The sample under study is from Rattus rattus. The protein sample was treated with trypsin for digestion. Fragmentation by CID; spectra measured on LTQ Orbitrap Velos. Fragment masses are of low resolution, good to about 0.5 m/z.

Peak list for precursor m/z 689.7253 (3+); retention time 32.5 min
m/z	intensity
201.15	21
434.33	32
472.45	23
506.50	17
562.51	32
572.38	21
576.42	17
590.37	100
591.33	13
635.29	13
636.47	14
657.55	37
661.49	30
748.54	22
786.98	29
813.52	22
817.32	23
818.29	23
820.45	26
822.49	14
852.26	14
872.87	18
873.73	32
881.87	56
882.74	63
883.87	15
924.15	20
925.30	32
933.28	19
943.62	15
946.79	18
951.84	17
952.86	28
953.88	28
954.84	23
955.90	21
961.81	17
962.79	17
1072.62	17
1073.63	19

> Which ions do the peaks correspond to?
572.38: y4
943.62: y7
472.45: y7^2
1072.62: y8
817.32: y10^2
434.33: b1
748.54: b7^2
882.74: b9^2

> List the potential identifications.
[iTRAQ8plex]-EK[iTRAQ8plex]EELEEIRQR
ID confidence: firm
Competing matches: none in contention

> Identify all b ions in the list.
b1, b7 and b9.

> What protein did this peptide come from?
RNA-binding protein 25 (Rbm25, A0A8I6GMR5, Rattus norvegicus), residues 551 to 561 (other genes whose proteins hold it: 2).